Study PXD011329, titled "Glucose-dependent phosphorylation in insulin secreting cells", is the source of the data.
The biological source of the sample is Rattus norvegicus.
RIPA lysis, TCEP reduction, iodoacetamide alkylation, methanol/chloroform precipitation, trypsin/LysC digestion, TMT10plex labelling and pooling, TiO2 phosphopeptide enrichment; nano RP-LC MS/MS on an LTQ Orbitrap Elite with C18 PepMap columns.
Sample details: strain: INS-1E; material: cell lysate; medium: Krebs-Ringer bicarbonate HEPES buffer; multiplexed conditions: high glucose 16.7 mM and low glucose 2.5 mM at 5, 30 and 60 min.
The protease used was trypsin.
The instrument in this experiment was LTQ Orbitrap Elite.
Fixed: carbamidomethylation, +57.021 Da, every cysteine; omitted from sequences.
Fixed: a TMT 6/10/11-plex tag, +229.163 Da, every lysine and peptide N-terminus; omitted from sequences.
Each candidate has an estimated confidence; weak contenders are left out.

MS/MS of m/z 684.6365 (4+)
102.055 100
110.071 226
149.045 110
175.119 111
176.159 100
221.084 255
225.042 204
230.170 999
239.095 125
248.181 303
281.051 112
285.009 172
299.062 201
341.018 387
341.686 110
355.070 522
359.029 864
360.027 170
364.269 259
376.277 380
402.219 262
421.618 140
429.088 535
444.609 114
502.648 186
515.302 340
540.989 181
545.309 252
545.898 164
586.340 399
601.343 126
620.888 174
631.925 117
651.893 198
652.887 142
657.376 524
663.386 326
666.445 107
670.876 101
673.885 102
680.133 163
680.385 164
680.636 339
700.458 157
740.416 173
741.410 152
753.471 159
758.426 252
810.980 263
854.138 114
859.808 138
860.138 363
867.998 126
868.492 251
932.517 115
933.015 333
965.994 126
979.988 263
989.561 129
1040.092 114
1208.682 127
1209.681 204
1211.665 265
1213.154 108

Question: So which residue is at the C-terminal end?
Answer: Lysine, written K.

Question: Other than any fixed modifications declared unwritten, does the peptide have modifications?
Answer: No modifications to list.

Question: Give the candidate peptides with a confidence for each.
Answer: GDIAATLEDDNEGDKKK (confident, 99%)

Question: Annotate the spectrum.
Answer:
102.055  immonium E
230.170  intact tag
364.269  y3(3+)
376.277  y1
402.219  b2
421.618  y5(3+)
502.648  y7(3+)
515.302  b3
540.989  y8(3+)
545.898  y3(2+)
586.340  b4
631.925  y5(2+)
657.376  b5
680.133  prec-H2O(4+)
680.385  prec-NH3(4+)
680.636  prec-NH3(4+)+i
740.416  b6-H2O
753.471  y7(2+)
758.426  b6
810.980  y8(2+)
868.492  y9(2+)
933.015  y10(2+)
989.561  y11(2+)

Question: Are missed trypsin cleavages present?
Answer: The chain stayed uncut after K15 and K16, which makes 2.

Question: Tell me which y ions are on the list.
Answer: y1, y3, y5, y7, y8, y9, y10 and y11.

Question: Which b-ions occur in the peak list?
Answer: b2, b3, b4, b5 and b6.

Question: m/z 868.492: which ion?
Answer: m/z 868.492 is identified as y9(2+), representing the last 9 residues (DDNEGDKKK), charge 2+.